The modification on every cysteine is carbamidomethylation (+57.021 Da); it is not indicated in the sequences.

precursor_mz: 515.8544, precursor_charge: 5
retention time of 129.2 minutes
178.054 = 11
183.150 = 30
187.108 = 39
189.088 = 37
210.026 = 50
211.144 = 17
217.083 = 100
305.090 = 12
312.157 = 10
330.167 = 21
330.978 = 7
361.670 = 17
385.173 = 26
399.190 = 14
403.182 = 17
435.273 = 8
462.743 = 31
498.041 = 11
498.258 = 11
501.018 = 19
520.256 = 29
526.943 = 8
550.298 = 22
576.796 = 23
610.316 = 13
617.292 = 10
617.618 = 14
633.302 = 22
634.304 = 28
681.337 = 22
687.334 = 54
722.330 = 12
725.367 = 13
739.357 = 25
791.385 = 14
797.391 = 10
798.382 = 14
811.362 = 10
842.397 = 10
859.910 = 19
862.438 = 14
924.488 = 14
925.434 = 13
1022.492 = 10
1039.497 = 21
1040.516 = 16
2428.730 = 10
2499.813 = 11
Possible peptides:
1. SVSELPIMHQDWLN[Deamidated]GKEFKCR	high
Modified residues: deamidation on N14 | Elemental formula: C113H175N31O34S2 | Bond coverage: 11 of 20 | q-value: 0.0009 | Stretches of unproven order: S1-V2, S3-E4, P6-I7, Q10-W12, G15-K16, F18-R21
Explained peaks:
mz,ion
217.08,int(SE)
687.33,y16+++
187.11,b2
189.09,int(SE-CO)
462.74,y7++
183.15,int(LP-CO)
520.26,y8++
385.17,b4-H2O
739.36,y5
576.80,y9++
330.17,int(SEL)
1039.50,y8
859.91,y13++
211.14,int(LP)
403.18,b4
361.67,y5-NH3++
924.49,y7
791.39,y12++
925.43,y14++
610.32,y4
722.33,y5-NH3
498.26,b5-H2O
312.16,int(SEL-H2O)
1022.49,y8-NH3
617.29,y14+++

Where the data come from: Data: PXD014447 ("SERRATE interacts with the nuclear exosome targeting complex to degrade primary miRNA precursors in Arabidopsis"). Sample from Arabidopsis thaliana. The digestion used trypsin. Instrument used: Q Exactive.